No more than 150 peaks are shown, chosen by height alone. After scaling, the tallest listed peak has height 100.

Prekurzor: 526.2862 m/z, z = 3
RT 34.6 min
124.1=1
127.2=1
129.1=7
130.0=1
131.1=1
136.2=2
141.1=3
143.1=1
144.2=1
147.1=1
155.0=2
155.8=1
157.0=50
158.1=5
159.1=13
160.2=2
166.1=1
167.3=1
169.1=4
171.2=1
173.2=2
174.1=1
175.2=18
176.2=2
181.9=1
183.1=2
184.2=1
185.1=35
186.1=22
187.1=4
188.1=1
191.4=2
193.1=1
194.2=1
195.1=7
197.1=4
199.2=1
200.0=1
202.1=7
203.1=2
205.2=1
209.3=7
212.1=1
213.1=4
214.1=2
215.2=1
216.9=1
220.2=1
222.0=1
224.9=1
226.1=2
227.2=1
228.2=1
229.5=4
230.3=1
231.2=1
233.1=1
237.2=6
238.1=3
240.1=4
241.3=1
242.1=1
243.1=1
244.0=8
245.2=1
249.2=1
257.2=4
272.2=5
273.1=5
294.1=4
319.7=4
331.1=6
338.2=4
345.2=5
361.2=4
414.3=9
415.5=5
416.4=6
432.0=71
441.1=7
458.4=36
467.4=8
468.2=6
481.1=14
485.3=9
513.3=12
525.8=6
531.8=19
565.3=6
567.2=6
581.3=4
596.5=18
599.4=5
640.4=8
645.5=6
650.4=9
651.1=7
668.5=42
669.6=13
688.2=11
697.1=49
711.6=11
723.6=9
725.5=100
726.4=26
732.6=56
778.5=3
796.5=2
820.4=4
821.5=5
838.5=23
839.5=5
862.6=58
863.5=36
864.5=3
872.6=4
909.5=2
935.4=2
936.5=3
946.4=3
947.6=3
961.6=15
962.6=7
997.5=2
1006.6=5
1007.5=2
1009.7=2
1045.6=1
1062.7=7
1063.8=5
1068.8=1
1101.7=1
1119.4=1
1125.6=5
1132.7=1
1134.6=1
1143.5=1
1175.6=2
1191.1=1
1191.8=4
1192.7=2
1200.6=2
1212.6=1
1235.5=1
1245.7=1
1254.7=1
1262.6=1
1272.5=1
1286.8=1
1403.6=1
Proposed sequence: IASNETVHGPLPSVR
How sure: 99%
Precursor error: -0.1 ppm; Explained intensity: 63%; Cleavages seen: 12 of 14; Taxon: Mycolicibacterium smegmatis; Neutral mass: 1575.837 Da
Fragment annotation: 725.5 y7, 432.0 y8²⁺, 862.6 y8, 732.6 y14²⁺, 157.0 y1-H2O or a2, 697.1 y13²⁺, 668.5 y6, 863.5 y8 isotope, 458.4 y4, 185.1 b2, 726.4 y7 isotope, 531.8 y10²⁺, 596.5 y11²⁺, 175.2 y1, 961.6 y9, 481.1 y9²⁺, 669.6 y6 isotope, 688.2 y13-H2O²⁺, 723.6 y14-H2O²⁺, 962.6 y9 isotope, 1062.7 y10, 1063.8 y10 isotope, 272.2 b3, 1006.6 b10, 1191.8 y11, 1007.5 b10 isotope, 909.5 b9, 1192.7 y11 isotope

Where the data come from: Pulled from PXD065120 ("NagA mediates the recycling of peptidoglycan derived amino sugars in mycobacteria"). Taxonomy: Mycolicibacterium smegmatis. Conditions of this sample: material: whole cells; medium: Middlebrook 7H9; time: mid-exponential phase (OD600 0.8); genotype: wild type. Cleaved with trypsin. Analysis was carried out on Orbitrap Fusion. Fragments were measured at unit resolution, so match them within 0.5 m/z.